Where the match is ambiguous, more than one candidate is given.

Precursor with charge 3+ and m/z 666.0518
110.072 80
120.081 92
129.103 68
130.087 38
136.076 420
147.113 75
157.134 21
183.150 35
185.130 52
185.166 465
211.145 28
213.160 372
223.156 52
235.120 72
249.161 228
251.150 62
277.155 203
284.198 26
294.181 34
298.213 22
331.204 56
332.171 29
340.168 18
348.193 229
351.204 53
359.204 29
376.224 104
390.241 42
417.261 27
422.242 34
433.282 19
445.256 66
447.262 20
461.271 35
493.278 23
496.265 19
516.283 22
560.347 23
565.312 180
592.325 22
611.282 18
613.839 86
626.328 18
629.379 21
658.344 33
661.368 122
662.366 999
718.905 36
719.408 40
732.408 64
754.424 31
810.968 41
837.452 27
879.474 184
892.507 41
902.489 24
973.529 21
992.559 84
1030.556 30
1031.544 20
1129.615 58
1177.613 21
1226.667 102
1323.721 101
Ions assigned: 147.113 y1; 294.181 y2; 351.204 y3; 422.242 y4; 493.278 y5; 661.368 y7; 732.408 y8; 879.474 y9; 992.559 y10; 1129.615 y11; 565.312 y11(2+); 1226.667 y12; 613.839 y12(2+); 1323.721 y13; 662.366 y13(2+); 718.905 y14(2+); 754.424 y15(2+); 810.968 y16(2+); 892.507 y17(2+); 213.160 b2; 376.224 b3; 560.347 b5; 129.103 y1-18; 130.087 y1-17; 277.155 y2-17; 185.166 a2; 157.134 int LA-28; 183.150 int LP-28; 185.130 int LA; 211.145 int LP; 223.156 int HI-28; 235.120 int PH; 251.150 int HI; 298.213 int LAL; 332.171 int PPH; 348.193 int YLA; 390.241 int LYL; 445.256 int LPPH; 592.325 int PPHIF; 110.072 imm(H); 120.081 imm(F); 136.076 imm(Y); 719.408 y14(2+)+i
Peptide candidates:
1. VLYLALPPHIFAPAAAGFK, confident, 99%
Modified residues: none
Theoretical neutral mass: 1995.1346 Da
Precursor mass error: -0.5 ppm
Matched intensity: 87%
Backbone bonds with an ion: 16 of 18
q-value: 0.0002
Protein match: Glucose-6-phosphate 1-dehydrogenase (BN1205_013670, A0A0F7USN9)
Protein positions: 172-190

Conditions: Species of origin: Toxoplasma gondii RH. Experimental condition: strain: RH Δku80 TATi; material: tachyzoites; treatment: biotin; dose: 150 µM; time: 24 h; medium: ED1 medium in human foreskin fibroblasts; extract: streptavidin pulldown. Proteins were cut into peptides with trypsin. The data come from Q Exactive.